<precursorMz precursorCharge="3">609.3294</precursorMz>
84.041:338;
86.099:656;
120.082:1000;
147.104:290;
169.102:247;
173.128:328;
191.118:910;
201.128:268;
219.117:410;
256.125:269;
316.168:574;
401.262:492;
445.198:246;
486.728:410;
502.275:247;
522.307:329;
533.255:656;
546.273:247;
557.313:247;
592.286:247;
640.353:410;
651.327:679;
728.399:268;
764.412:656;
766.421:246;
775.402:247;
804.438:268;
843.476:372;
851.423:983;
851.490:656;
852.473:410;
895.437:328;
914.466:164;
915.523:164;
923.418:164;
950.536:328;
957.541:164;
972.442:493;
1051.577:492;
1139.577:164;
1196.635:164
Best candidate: AFPAFLQTVSLEDFLK
Probability correct: 90%
Competing matches: none
Modifications: none
Formula: C88H132N18O24
Monoisotopic mass: 1824.9662 Da
Precursor mass error: +0.1 ppm
Intensity explained: 40%
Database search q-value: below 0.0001
Protein: NADH dehydrogenase (ubiquinone) complex I, assembly factor 6 (NDUFAF6, Q330K2)
Protein positions: 284-299
Observed mass: 1824.966 Da
Residues whose order the peaks leave open: A1-F2, A4-Q7, V9-S10, E12-K16
Assignments: immonium L/I = 86.099; immonium F = 120.082; a2 = 191.118; b2 = 219.117; b3 = 316.168; internal PAFLQ = 557.313; y5 = 651.327; y6 = 764.412; b7 = 775.402; y14(2+) = 804.438; y8 = 950.536; y9 = 1051.577

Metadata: Sampled organism(s): Homo sapiens. The sample: material: induced pluripotent stem cells; strain: 32R1-P32. Proteins were digested with trypsin. Instrument used: TripleTOF 5600.